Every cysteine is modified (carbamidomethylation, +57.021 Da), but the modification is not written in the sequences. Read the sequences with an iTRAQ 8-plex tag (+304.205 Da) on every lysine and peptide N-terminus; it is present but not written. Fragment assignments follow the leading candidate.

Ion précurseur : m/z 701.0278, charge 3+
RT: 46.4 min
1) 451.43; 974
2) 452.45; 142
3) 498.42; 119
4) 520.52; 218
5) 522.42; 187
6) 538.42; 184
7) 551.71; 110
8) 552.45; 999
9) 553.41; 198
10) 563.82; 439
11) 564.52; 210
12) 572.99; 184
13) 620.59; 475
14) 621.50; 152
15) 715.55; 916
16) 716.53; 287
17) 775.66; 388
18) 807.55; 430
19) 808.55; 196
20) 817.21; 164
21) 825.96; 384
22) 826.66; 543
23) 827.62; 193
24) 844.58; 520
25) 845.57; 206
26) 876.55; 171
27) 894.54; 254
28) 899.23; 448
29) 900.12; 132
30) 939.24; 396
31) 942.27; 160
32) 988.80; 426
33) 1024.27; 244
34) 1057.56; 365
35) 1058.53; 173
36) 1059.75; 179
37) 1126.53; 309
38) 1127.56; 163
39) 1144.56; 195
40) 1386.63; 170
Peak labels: {"451.43": "y1 +K", "552.45": "y2 +T", "715.55": "y3 +Y", "844.58": "y4 +E", "522.42": "b2 +GC", "807.55": "b5 +N[Deamidated]GL", "894.54": "b6 +S", "1057.56": "b7 +Y", "1144.56": "b8 +S", "572.99": "b8++", "1386.63": "b10 +LE", "775.66": "b11++ +Y", "825.96": "b12++ +T", "876.55": "b6-H2O", "520.52": "b7-H2O++", "563.82": "b8-H2O++", "620.59": "b9-H2O++", "817.21": "b12-H2O++", "452.45": "y1 iso1", "553.41": "y2 iso1", "716.53": "y3 iso1", "808.55": "b5 iso1", "845.57": "y4 iso1", "1058.53": "b7 iso1"}
Putative IDs:
1. GCN[Deamidated]GLSYSLEYTK: 95%
Modified residues: deamidation on N3 | Formula: C78[13C]14H145N21[15N]2O30S | Error: -2.0 ppm | Backbone bonds with an ion: 9 of 12 | Source protein: Iron-sulfur cluster assembly 1 homolog, mitochondrial (Isca1, Q80W96) | Precursor neutral mass: 2100.062 Da | Stretches of unproven order: G1-C2, N3-L5

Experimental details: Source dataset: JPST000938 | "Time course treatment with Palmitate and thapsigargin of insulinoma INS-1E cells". Taxon: Rattus rattus. Sample conditions: material: INS-1E insulinoma cells; strain: INS-1E. Enzyme used for proteolysis: trypsin. Mass spectrometer: LTQ Orbitrap Velos. Fragmentation method: CID. Fragments were measured at unit resolution, so match them within 0.5 m/z.